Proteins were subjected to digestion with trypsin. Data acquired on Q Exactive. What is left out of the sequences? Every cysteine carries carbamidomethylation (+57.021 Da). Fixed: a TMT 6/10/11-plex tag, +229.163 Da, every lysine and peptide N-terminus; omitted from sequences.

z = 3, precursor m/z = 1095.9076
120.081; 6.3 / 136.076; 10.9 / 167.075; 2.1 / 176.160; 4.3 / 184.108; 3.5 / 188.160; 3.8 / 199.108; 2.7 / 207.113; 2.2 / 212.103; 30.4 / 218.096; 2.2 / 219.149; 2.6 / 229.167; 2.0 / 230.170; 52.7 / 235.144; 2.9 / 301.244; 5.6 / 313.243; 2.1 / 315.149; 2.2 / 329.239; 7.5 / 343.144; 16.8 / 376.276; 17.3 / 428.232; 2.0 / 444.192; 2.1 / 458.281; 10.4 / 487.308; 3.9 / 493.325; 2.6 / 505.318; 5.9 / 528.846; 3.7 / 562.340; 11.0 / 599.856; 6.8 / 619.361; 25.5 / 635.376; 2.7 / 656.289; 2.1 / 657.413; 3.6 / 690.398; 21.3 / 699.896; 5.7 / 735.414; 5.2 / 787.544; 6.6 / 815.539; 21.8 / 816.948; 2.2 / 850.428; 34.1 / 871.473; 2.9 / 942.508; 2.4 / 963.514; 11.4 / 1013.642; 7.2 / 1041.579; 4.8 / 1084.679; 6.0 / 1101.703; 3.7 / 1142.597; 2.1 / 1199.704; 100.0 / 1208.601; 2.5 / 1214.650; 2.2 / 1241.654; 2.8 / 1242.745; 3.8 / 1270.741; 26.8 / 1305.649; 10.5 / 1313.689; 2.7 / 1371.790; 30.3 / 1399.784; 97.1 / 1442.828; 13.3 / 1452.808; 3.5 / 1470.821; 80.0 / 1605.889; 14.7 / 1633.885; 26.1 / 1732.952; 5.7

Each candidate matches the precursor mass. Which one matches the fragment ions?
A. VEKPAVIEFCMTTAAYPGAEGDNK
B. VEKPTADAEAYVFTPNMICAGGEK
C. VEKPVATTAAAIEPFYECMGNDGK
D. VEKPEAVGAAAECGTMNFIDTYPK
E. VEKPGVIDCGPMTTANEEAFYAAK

Option: B; peptide: VEKPTADAEAYVFTPNMICAGGEK. How many b and y ions match? 4 for A, 20 for B, 5 for C, 4 for D and 5 for E.

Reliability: 99%
Matched peaks:
120.081: imm(F)
136.076: imm(Y)
184.108: int(PN-CO)
199.108: int(PT)
212.103: int(PN)
230.170: cleaved tag
301.244: a1
329.239: b1
343.144: int(PNM)
376.276: y1
444.192: int(TPNM)
458.281: b2
487.308: y2-H2O
505.318: y2
562.340: y3
619.361: y4
690.398: y5
787.544: a3
815.539: b3
850.428: y6
963.514: y7
1013.642: b5
1084.679: b6
1199.704: b7
1208.601: y9
1242.745: a8
1270.741: b8
1305.649: y10
1371.790: a9
1399.784: b9
1442.828: a10
1452.808: b10-H2O
1470.821: b10
1605.889: a11
1633.885: b11
1732.952: b12